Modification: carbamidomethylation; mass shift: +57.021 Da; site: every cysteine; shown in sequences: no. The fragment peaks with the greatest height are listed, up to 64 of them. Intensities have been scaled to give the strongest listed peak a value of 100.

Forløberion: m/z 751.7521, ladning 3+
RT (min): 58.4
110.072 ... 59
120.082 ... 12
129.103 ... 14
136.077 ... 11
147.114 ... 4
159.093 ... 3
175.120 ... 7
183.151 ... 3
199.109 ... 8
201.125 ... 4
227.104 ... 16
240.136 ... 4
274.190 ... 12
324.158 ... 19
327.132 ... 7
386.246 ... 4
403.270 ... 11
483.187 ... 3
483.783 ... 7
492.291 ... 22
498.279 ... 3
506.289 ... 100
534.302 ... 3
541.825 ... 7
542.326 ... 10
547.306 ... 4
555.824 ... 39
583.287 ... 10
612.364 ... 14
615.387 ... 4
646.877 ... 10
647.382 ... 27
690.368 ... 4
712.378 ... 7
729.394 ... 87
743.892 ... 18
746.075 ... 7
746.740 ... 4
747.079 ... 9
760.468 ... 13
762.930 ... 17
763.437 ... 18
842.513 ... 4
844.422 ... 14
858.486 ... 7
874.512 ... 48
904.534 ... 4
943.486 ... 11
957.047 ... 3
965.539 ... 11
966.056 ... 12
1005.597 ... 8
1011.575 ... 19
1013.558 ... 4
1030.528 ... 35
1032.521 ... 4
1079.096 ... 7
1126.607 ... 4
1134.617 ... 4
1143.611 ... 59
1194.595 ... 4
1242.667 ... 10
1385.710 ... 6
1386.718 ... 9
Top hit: PPEPIIINHVISVDPNDQKK
Probability: 99%
Modified residues: none
Share of listed intensity explained: 76%
Bonds covered: 13 of 19
Ions assigned:
110.072 ... 59 Imm-H
120.082 ... 12 ?
129.103 ... 14 y1-H2O
136.077 ... 11 ?
147.114 ... 4 y1
159.093 ... 3 ?
175.120 ... 7 ?
183.151 ... 3 ?
199.109 ... 8 internal PE-CO
201.125 ... 4 internal IS
227.104 ... 16 internal PE
240.136 ... 4 ?
274.190 ... 12 ?
324.158 ... 19 b3
327.132 ... 7 internal DPN
386.246 ... 4 y3-NH3
403.270 ... 11 y3
483.187 ... 3 ?
483.783 ... 7 ?
492.291 ... 22 ?
498.279 ... 3 ?
506.289 ... 100 b9++
534.302 ... 3 b5
541.825 ... 7 ?
542.326 ... 10 ?
547.306 ... 4 b10-NH3++
555.824 ... 39 b10++
583.287 ... 10 internal PNDQK
612.364 ... 14 b11++
615.387 ... 4 ?
646.877 ... 10 b12-H2O++
647.382 ... 27 b6
690.368 ... 4 y12++
712.378 ... 7 ?
729.394 ... 87 y6
743.892 ... 18 ?
746.075 ... 7 prec-NH3+++
746.740 ... 4 ?
747.079 ... 9 ?
760.468 ... 13 b7
762.930 ... 17 b14++
763.437 ... 18 b14++ isotope
842.513 ... 4 ?
844.422 ... 14 y7
858.486 ... 7 ?
874.512 ... 48 b8
904.534 ... 4 ?
943.486 ... 11 y8
957.047 ... 3 ?
965.539 ... 11 y17++
966.056 ... 12 ?
1005.597 ... 8 ?
1011.575 ... 19 b9
1013.558 ... 4 ?
1030.528 ... 35 y9
1032.521 ... 4 ?
1079.096 ... 7 ?
1126.607 ... 4 ?
1134.617 ... 4 ?
1143.611 ... 59 y10
1194.595 ... 4 ?
1242.667 ... 10 y11
1385.710 ... 6 ?
1386.718 ... 9 ?

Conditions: The specimen is from Homo sapiens. Fragmentation by HCD.